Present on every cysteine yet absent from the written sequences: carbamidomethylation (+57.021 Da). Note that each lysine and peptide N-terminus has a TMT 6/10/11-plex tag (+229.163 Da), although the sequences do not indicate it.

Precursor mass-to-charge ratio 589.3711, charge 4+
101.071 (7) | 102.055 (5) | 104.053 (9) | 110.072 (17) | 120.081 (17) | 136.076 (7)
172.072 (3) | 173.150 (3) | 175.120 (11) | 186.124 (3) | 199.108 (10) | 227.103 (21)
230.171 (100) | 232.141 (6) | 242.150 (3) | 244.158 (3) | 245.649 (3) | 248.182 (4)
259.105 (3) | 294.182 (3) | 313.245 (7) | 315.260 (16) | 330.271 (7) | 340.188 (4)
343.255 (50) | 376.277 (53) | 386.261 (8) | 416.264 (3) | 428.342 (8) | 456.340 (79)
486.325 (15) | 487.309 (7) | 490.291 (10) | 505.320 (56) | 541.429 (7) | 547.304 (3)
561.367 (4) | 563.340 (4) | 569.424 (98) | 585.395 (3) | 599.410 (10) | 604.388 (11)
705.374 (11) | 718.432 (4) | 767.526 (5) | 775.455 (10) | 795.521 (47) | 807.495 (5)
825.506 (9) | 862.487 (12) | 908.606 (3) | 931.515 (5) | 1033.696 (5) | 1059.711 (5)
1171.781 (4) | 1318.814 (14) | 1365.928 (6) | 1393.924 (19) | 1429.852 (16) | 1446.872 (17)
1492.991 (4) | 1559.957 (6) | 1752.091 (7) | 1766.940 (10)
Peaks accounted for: 376.28 = y1 | 505.32 = y2 | 604.39 = y3 | 718.43 = y4 | 775.46 = y5 | 862.49 = y6 | 1318.81 = y8 | 1446.87 = y9 | 1559.96 = y10 | 343.26 = b1 | 456.34 = b2 | 569.42 = b3 | 795.52 = b5 | 908.61 = b6 | 1393.92 = b8 | 1492.99 = b9 | 487.31 = y2-H2O | 244.16 = y2-H2O 2+ | 294.18 = y3-NH3 2+ | 1429.85 = y9-NH3 | 315.26 = a1 | 428.34 = a2 | 541.43 = a3 | 767.53 = a5 | 1365.93 = a8 | 172.07 = internal GN | 199.11 = internal PE-CO | 227.10 = internal PE | 242.15 = internal IQ | 259.11 = internal SGN | 340.19 = internal IPE | 486.33 = internal QK | 585.40 = internal QKV | 599.41 = internal IQK | 825.51 = internal PEIQK | 101.07 = immonium Q | 102.06 = immonium E | 230.17 = tag ion
Proposed peptide: IIIPEIQKVSGNVEK - high
Chemical formula: C99[13C]12H191N22[15N]3O29 | Precursor mass error: -0.0 ppm | Explained intensity: 81% | Cleavages seen: 13 of 14 | Protein match: Exportin-2 (CSE1L, P55060) | Position in protein: 825-839 | Organism: Homo sapiens | Neutral mass: 2353.455 Da

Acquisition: The sample was sourced from Homo sapiens. Experimental condition: strain: iPSC line with NKX2-1 GFP and SFTPC tdTomato reporters; material: iPSC-derived alveolar epithelial type 2 cells; genotype: doxycycline-inducible KRAS G12D in AAVS1; extract: whole proteome; tmt mix: doxycycline vs vehicle. Protein cleavage by trypsin. Data were collected on Q Exactive HF-X. Fragment peaks have been charge-reduced to 1+ wherever their charge could be determined.